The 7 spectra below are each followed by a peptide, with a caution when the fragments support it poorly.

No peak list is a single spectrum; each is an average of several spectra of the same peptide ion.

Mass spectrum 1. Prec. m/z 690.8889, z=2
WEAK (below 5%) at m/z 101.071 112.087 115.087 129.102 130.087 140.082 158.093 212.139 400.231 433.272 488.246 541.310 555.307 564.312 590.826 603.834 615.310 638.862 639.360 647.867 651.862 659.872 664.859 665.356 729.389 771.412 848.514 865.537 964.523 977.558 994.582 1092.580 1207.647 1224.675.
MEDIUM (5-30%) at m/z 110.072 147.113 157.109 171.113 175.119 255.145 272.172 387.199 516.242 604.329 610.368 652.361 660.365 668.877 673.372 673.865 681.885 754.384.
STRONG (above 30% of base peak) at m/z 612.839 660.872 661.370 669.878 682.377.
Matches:
* RTEEVRPLQPR 99%
Calculated monoisotopic mass: 1379.7633 Da
Fragment ions:
682.377: precursor-NH3 2+
612.839: y10 2+
681.885: precursor-H2O 2+
175.119: y1
610.368: y5
272.172: y2
255.145: y2-NH3
516.242: b4
604.329: y10-NH3 2+
157.109: y1-H2O
387.199: b3
754.384: b6-NH3
112.087: imm R-NH3
603.834: b10 2+
1207.647: y10-NH3
1092.580: b9-NH3
865.537: y7
964.523: b8-NH3
433.272: y7 2+
555.307: b9 2+
158.093: y1-NH3
848.514: y7-NH3
1224.675: y10
488.246: a4
101.071: imm Q
977.558: y8-NH3
994.582: y8
615.310: b5
771.412: b6
400.231: y3

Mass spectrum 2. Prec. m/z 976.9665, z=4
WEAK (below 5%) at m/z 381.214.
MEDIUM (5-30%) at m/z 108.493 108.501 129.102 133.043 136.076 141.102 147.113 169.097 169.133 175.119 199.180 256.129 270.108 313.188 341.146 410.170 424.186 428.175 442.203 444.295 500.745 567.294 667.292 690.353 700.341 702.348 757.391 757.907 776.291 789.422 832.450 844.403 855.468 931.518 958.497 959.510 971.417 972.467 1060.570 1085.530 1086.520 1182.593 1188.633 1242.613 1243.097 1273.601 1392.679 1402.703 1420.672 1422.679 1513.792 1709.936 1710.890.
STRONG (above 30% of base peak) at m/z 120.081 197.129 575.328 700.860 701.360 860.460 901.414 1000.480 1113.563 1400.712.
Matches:
* RVGAN[Deamidated]SDGSGVLC[Carbamidomethyl]FPASGDSMEPVIPDGATVAVDTGNKR 90%
Calculated monoisotopic mass: 3903.8367 Da
Fragment ions:
1400.712: y14
860.460: y8
701.360: y14 2+ M+1
700.860: y14 2+
120.081: b2-NH3 2+
197.129: int PV
575.328: y5
855.468: y17 2+
175.119: y1
1242.613: y25 2+
1188.633: y12
1243.097: y25 2+ M+1
1709.936: y17
690.353: y6
428.175: int PASGD
1060.570: y10
959.510: y9
169.133: int PV-CO
789.422: y7
256.129: int PAS
972.467: precursor-H2O 4+
133.043: imm C(cam)
169.097: int PA
757.391: y15 2+
1086.520: y21 2+
341.146: int PDGA
141.102: int PA-CO
270.108: int PDG
1513.792: y15

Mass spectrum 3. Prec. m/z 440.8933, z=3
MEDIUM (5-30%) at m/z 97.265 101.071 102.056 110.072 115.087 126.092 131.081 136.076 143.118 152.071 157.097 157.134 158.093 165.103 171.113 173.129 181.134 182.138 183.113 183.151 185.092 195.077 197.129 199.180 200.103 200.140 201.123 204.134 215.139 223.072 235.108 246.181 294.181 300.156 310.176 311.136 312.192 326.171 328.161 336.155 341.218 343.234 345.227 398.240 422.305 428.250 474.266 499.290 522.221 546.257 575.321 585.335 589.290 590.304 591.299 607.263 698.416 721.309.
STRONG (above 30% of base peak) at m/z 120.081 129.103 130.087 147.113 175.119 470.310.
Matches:
* RGSFAAAADELGR 90%
Calculated monoisotopic mass: 1319.6582 Da
Fragment ions:
120.081: imm F
175.119: y1
590.304: b6
589.290: y5
345.227: y3
102.056: imm E
158.093: y1-NH3
474.266: y4
591.299: b6 M+1

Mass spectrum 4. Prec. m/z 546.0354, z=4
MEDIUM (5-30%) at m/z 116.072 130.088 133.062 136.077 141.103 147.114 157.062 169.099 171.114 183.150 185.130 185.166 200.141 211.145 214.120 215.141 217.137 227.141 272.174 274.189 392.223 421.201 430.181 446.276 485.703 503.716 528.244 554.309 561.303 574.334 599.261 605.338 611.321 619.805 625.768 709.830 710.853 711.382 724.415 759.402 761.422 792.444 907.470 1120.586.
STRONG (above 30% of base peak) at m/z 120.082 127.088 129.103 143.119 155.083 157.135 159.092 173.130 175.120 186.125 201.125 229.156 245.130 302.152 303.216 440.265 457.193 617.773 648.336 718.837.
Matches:
* SDWKWDRVLPHLSDLTGR 90%
Calculated monoisotopic mass: 2180.1127 Da
Fragment ions:
648.336: y6
175.120: y1
159.092: imm W
561.303: y5
761.422: y7
446.276: y4

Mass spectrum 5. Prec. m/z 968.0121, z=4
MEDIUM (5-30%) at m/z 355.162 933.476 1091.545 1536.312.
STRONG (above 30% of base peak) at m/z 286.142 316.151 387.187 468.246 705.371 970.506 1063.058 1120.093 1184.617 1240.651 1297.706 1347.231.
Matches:
* SIDAVVDVTNYVLLELGQPMHAFDKDRIEGGIVVR 60%
Fragment ions:
316.151: b3
387.187: b4
1063.058: y19 2+
1240.651: y22 2+
970.506: y17 2+
468.246: b5-H2O
286.142: int DAV

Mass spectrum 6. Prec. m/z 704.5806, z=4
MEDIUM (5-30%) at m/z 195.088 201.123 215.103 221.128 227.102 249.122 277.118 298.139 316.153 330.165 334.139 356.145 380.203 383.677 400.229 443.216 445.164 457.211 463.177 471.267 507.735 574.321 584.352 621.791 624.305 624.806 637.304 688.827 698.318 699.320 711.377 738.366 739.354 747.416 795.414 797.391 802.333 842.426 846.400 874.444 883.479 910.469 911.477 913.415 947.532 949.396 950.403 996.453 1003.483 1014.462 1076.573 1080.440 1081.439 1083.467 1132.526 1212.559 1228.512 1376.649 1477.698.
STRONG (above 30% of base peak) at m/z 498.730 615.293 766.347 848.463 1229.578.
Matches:
* RGTENEDFMFLN[Deamidated]LGPNHPSAHGAFR 55%
* RGTENEDFMFLNLGPN[Deamidated]HPSAHGAFR 30%
Too few site-determining ions to place the modification firmly.
Fragment ions for the first candidate:
1229.578: y12-H2O
615.293: y12-H2O 2+
842.426: y8
802.333: b7
624.806: y12 2+ M+1
950.403: b8 M+1
1081.439: b9 M+1
738.366: y14 2+
949.396: b8
1080.440: b9
624.305: y12 2+

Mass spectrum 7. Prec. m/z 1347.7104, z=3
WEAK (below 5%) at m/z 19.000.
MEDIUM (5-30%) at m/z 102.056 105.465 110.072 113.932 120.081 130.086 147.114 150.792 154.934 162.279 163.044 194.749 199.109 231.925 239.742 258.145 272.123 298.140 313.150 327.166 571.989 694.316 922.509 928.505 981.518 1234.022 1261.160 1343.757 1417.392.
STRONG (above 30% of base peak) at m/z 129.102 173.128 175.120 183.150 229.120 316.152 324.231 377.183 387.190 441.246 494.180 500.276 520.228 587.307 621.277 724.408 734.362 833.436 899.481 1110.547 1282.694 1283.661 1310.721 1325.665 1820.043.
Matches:
* SLEGLSPTNKPSVPILAIPTTAGTAAEVTIN[Deamidated]YVITDEEK 90%
Calculated monoisotopic mass: 4040.1093 Da
Fragment ions:
621.277: y5
387.190: b4
173.128: a2
1310.721: b13
734.362: y6
129.102: y1-H2O
324.231: int PIL
441.246: int PTNK
587.307: b6
1282.694: a13
833.436: y7
1325.665: y11
500.276: b5
520.228: y4
1261.160: y24 2+
130.086: y1-NH3
258.145: y2-H2O
147.114: y1
272.123: int AAE
313.150: int PTN
102.056: imm E

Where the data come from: The sample was taken from Escherichia coli. The peptide ions were fragmented by HCD.